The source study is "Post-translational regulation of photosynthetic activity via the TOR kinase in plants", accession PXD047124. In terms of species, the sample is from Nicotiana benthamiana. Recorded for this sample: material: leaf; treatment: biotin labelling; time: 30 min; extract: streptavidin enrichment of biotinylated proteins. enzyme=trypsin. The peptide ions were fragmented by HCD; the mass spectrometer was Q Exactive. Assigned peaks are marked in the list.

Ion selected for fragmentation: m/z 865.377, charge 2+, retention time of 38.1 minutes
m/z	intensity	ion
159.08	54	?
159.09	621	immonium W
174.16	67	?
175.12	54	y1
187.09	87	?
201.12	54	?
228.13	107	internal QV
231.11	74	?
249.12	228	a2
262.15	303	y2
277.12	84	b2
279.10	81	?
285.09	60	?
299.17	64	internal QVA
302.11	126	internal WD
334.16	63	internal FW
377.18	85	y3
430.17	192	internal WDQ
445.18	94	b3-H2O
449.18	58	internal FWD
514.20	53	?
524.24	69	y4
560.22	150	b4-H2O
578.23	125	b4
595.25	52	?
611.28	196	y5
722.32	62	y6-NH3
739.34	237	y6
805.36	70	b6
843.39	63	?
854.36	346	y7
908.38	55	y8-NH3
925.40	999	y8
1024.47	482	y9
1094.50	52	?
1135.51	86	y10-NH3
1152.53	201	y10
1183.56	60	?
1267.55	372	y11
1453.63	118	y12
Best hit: EFWDQVADQSFDSR, very strong
Modifications: none; Theoretical neutral mass: 1728.7380 Da; Intensity explained: 88%; Bond coverage: 12 of 13; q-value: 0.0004; Precursor neutral mass: 1728.739 Da; Order taken from the database: E1-F2